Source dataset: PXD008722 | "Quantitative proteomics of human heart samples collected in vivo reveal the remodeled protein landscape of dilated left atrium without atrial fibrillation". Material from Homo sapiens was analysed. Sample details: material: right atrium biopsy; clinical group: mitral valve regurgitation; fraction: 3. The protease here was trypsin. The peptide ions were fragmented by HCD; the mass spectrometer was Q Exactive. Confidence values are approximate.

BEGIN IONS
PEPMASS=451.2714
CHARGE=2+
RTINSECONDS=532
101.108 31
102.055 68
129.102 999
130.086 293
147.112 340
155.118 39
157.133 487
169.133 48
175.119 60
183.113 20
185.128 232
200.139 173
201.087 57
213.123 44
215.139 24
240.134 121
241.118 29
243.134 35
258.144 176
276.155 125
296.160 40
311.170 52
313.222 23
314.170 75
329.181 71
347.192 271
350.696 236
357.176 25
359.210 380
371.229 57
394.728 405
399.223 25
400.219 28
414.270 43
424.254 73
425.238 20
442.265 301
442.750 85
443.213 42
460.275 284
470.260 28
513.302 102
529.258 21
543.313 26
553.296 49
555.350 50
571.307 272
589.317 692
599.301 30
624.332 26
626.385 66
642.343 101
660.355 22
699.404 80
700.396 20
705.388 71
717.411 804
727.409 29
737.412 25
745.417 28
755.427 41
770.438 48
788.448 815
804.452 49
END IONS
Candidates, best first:
- LAKEIAEK, probability 0.99
Molecular formula: C40H72N10O13
Precursor mass error: +0.2 ppm
Intensity explained: 88%
Bond coverage: 7 of 7
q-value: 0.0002
Source protein: NADH dehydrogenase [ubiquinone] 1 alpha subcomplex subunit 10, mitochondrial (NDUFA10, O95299)
Location: 73-80
Taxon: Homo sapiens
Measured neutral mass: 900.528 Da
Residues the ladder does not order: none
Peak labels: 147.112 is y1 | 276.155 is y2 | 347.192 is y3 | 460.275 is y4 | 589.317 is y5 | 717.411 is y6 | 359.210 is y6^2 | 788.448 is y7 | 394.728 is y7^2 | 185.128 is b2 | 313.222 is b3 | 442.265 is b4 | 555.350 is b5 | 626.385 is b6 | 755.427 is b7 | 129.102 is y1-H2O | 130.086 is y1-NH3 | 258.144 is y2-H2O | 329.181 is y3-H2O | 571.307 is y5-H2O | 699.404 is y6-H2O | 350.696 is y6-NH3^2 | 770.438 is y7-H2O | 424.254 is b4-H2O | 425.238 is b4-NH3 | 213.123 is b4-NH3^2 | 737.412 is b7-H2O | 157.133 is a2 | 414.270 is a4 | 200.139 is internal AK | 201.087 is internal AE | 215.139 is internal EI-CO | 243.134 is internal EI | 296.160 is internal EIA-H2O | 314.170 is internal EIA | 371.229 is internal KEI | 443.213 is internal EIAE | 101.108 is Imm-K | 102.055 is Imm-E